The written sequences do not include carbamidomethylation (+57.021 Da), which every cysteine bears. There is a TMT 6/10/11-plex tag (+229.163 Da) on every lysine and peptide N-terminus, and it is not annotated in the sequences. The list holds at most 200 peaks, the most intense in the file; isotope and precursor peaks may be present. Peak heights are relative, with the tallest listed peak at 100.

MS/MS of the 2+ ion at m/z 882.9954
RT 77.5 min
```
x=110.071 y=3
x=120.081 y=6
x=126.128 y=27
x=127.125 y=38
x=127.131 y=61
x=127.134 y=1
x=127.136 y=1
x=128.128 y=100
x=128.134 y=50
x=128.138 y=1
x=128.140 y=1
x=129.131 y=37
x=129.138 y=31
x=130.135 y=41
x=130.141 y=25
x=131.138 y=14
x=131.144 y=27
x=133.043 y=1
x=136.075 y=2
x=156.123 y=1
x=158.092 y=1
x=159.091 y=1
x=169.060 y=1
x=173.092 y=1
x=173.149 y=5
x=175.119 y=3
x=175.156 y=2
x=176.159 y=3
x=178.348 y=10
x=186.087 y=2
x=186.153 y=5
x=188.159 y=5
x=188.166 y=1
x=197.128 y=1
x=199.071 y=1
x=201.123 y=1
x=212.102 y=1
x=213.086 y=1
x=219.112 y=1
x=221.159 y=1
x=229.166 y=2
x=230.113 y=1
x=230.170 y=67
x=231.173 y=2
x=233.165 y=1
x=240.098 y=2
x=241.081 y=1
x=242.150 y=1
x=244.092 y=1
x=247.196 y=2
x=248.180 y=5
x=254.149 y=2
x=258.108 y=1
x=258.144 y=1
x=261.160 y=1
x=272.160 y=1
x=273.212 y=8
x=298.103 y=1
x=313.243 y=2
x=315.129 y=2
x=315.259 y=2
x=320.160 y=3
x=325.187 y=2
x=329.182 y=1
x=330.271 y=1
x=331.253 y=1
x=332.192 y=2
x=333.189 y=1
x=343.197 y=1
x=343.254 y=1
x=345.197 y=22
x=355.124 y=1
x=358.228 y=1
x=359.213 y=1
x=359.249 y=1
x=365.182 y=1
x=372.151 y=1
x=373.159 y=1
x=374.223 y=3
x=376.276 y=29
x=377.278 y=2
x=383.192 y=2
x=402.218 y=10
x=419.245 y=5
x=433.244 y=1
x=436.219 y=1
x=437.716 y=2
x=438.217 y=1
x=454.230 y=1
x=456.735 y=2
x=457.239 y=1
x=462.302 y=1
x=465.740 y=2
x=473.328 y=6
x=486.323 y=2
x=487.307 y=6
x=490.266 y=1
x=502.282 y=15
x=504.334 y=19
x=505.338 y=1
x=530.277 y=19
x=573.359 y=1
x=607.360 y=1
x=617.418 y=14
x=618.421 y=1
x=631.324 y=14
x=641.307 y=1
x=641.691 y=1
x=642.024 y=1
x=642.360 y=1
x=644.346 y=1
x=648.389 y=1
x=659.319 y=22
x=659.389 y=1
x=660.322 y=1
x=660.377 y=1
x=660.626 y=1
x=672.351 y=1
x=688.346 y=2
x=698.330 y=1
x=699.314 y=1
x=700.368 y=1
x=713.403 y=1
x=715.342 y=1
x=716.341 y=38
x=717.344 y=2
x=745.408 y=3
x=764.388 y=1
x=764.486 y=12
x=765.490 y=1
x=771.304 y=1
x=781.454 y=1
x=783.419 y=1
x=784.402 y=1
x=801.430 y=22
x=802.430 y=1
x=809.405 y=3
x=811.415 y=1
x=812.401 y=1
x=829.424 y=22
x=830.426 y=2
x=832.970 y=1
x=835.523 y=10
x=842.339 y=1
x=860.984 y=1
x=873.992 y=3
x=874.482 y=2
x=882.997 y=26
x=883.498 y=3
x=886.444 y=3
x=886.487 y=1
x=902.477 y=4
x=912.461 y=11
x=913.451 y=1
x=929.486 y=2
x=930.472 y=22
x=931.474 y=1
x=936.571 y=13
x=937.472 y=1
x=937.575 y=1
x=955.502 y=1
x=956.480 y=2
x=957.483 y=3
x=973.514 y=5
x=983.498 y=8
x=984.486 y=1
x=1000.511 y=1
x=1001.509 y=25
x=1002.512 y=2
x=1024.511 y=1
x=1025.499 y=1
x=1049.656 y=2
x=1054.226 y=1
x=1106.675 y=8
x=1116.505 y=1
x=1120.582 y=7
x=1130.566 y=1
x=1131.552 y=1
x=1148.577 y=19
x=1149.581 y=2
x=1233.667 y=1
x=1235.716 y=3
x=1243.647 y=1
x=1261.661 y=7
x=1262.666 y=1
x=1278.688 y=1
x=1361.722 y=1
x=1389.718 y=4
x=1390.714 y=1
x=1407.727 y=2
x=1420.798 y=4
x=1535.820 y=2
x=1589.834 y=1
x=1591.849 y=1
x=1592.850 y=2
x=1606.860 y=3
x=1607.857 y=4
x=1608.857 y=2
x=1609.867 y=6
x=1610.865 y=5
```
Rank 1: DGQEGITAFLQK (confident)
Monoisotopic mass: 1763.9823 Da; Precursor mass error: -3.5 ppm; Matched intensity: 85%; Backbone bonds with an ion: 11 of 11; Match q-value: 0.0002; Precursor neutral mass: 1763.976 Da; Residues whose order the peaks leave open: none
Assigned peaks: tag reporter at 128.128; tag ion at 230.170; tag reporter at 127.131; tag reporter at 128.134; tag reporter at 130.135; tag reporter at 127.125; b5 at 716.341; tag reporter at 129.131; tag reporter at 129.138; y1 at 376.276; tag reporter at 126.128; tag reporter at 131.144; prec 2+ at 882.997; tag reporter at 130.141; b8 at 1001.509; b4 at 659.319; b6 at 829.424; b7 at 930.472; a6 at 801.430; b1 at 345.197; y2 at 504.334; b3 at 530.277; b9 at 1148.577; a3 at 502.282; y3 at 617.418; a4 at 631.324; tag reporter at 131.138; y6 at 936.571; y4 at 764.486; b7-H2O at 912.461; y5 at 835.523; b2 at 402.218; y8 at 1106.675; b8-H2O at 983.498; a9 at 1120.582; b10 at 1261.661; y2-NH3 at 487.307; F immonium at 120.081; a8 at 973.514; a7 at 902.477; y11 at 1420.798; b11 at 1389.718; prec 2+ isotope at 883.498; y9 at 1235.716; a2 at 374.223; int. TAF at 320.160; prec-H2O 2+ at 873.992; b5 isotope at 717.344; int. GIT-H2O at 254.149; y7 at 1049.656; tag ion isotope at 231.173; a5 at 688.346; b8 isotope at 1002.512; int. GQ at 186.087; b6 isotope at 830.426; y2-H2O at 486.323; b9 isotope at 1149.581; prec-NH3 2+ at 874.482; y1 isotope at 377.278; int. QE-H2O at 240.098; int. GQE at 315.129; b8-NH3 at 984.486; b5-NH3 at 699.314; int. ITAF at 433.244; a10 at 1233.667; b7-NH3 at 913.451; b9-H2O at 1130.566; b6-H2O at 811.415; a6 isotope at 802.430; int. QE at 258.108; tag reporter at 127.134; b5-H2O at 698.330; int. FL-CO at 233.165; b11 isotope at 1390.714; b10 isotope at 1262.666; b7 isotope at 931.474; b9-NH3 at 1131.552; int. GITA at 343.197; int. TA at 173.092; int. GQEG at 372.151; tag reporter at 127.136; int. LQ at 242.150; int. GIT at 272.160; a11 at 1361.722; b4 isotope at 660.322; int. AF at 219.112; b4-H2O at 641.307; tag reporter at 128.140; y6 isotope at 937.575; int. GQ-CO at 158.092; y2 isotope at 505.338; tag reporter at 128.138; y1-NH3 at 359.249; b6-NH3 at 812.401; y4 isotope at 765.490; int. FL at 261.160; int. QE-CO at 230.113; y3 isotope at 618.421; b10-H2O at 1243.647

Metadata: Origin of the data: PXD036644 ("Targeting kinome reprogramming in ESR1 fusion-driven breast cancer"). Organisms in this study: Homo sapiens and Mus musculus. Conditions of this sample: material: patient-derived xenograft tumor; clinical group: ER-positive breast cancer; fraction: 05. Proteins were proteolysed with trypsin. Recorded with HCD fragmentation (instrument: LTQ Orbitrap).